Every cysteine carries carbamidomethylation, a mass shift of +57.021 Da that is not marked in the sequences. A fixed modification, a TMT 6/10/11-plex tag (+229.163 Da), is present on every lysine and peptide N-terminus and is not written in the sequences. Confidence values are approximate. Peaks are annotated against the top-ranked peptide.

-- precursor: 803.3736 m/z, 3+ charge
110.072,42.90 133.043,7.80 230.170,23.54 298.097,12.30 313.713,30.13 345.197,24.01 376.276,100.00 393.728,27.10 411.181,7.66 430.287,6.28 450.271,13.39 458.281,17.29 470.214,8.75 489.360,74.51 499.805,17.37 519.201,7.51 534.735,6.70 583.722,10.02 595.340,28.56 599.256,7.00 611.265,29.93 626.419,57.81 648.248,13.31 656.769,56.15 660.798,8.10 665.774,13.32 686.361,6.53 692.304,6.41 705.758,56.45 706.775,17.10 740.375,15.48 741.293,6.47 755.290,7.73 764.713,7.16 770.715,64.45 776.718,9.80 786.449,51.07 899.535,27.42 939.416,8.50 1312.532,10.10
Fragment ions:
376.276  y1+ +K
489.360  y2+ +I
626.419  y3+ +H
313.713  y3++
786.449  y4+ +C
393.728  y4++
899.535  y5+ +L
450.271  y5++
499.805  y6++ +V
686.361  y9++ +EED
345.197  b1+ +D
458.281  b2+ +I
595.340  b3+ +H
519.201  b6++ +CS(+79.97)D
583.722  b7++ +E
648.248  b8++ +E
705.758  b9++ +D
755.290  b10++ +V
939.416  b6-H3PO4+
470.214  b6-H3PO4++
534.735  b7-H3PO4++
599.256  b8-H3PO4++
1312.532  b9-H3PO4+
656.769  b9-H3PO4++
430.287  a2+
770.715  parent-H3PO4+++
298.097  HC internal
411.181  IHC internal
110.072  imm(H)
133.043  imm(C(cam))
230.170  whole tag
Hits:
1. DIHCS(+79.97)DEEDVLCHIK: 0.99
Molecular formula: C92[13C]8H161N24[15N]2O36PS2
Mass error: +1.4 ppm
Matched intensity: 88%
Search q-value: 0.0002
Source protein: Cadherin-like and PC-esterase domain containing 1 (Cped1, B2RX70)
Order not shown by the fragments: C4-D6

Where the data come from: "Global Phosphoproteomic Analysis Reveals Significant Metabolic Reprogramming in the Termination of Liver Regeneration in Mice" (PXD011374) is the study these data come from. Source organism: Mus musculus. Conditions of this sample: material: liver; extract: phosphopeptides (IMAC enrichment). Proteins were proteolysed with trypsin. Run on Q Exactive Plus, fragmented with HCD.